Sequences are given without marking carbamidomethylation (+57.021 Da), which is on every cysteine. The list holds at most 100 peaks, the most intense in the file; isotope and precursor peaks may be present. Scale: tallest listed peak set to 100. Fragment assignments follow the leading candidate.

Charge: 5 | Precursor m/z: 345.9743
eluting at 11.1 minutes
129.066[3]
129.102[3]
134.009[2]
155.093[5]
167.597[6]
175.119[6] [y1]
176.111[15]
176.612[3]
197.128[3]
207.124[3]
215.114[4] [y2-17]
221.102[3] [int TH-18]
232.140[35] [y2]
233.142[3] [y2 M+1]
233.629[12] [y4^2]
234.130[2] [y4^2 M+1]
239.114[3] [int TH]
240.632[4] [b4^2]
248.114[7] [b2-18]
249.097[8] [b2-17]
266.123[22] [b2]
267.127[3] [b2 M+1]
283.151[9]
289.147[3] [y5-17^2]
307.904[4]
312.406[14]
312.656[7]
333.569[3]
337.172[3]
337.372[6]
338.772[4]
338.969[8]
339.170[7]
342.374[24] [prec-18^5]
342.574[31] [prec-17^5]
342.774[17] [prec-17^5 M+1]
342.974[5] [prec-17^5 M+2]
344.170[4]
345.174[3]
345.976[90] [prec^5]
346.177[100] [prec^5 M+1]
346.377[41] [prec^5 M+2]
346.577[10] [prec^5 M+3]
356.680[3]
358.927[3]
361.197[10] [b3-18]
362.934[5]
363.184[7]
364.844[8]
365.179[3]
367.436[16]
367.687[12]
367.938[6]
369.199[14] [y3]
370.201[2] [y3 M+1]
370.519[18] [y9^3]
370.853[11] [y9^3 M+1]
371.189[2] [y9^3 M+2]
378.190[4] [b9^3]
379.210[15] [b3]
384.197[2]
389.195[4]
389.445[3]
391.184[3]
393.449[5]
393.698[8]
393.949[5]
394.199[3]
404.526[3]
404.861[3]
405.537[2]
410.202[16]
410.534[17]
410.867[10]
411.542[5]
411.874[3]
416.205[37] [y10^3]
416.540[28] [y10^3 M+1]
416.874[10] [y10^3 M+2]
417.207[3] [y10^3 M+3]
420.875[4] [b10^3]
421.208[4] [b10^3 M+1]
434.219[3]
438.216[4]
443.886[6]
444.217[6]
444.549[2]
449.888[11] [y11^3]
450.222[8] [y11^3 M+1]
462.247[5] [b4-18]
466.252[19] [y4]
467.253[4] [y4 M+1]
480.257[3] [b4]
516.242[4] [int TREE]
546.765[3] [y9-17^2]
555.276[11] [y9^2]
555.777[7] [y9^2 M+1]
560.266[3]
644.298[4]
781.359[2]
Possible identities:
1. HQITHTREEQPHGR, high, 90%
Molecular formula: C71H112N28O23 | Calculated monoisotopic mass: 1724.8455 Da | Mass error: -6.0 ppm | Explained intensity: 69% | Bond coverage: 9 of 13 | From protein: Zinc finger protein 8 (ZNF8, P17098) | Measured neutral mass: 1724.835 Da

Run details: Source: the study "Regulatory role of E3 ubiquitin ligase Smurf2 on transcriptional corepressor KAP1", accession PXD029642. Species sampled: Homo sapiens. Recorded for this sample: strain: HEK293T; material: cells; genotype: FLAG-KAP1 overexpression. Digestion of the proteins employed trypsin. How were the spectra acquired? On Q Exactive, using HCD.